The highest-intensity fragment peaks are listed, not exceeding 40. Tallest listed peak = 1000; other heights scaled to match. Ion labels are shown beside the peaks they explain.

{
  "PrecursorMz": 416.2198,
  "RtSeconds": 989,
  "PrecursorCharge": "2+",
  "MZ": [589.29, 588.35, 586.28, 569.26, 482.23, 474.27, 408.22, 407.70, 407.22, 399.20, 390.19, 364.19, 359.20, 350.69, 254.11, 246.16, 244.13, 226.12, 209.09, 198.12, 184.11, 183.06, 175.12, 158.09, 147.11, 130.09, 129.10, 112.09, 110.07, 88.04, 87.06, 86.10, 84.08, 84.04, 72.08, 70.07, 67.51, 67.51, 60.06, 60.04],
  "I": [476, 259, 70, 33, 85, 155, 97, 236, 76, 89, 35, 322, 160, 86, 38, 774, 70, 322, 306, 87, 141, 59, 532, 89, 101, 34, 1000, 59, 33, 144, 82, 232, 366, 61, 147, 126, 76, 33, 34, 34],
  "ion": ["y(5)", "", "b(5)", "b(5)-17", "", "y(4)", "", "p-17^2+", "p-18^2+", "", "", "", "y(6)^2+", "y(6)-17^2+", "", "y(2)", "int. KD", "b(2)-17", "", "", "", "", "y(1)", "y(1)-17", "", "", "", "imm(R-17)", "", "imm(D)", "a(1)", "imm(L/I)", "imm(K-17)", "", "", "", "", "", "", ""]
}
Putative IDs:
* NKDLDAR (98%)
Mods: none; Elemental formula: C33H58N12O13; Error: +0.5 ppm; Share of listed intensity explained: 55%; Backbone bonds with an ion: 5 of 6; Organism: Homo sapiens

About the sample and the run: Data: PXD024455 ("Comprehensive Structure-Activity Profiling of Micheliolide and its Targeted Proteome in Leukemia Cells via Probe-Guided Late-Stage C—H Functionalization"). The sample analysed here came from Homo sapiens. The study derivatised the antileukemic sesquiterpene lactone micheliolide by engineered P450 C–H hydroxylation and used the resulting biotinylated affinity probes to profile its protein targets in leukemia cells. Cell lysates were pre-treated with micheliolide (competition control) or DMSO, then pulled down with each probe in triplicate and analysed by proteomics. Recorded for this sample: strain: M9-ENL1; material: cell lysate; extract: neutravidin pull-down with biotinylated micheliolide probe. The enzyme used for digestion was trypsin. Instrument: Q Exactive Plus (fragmentation by HCD).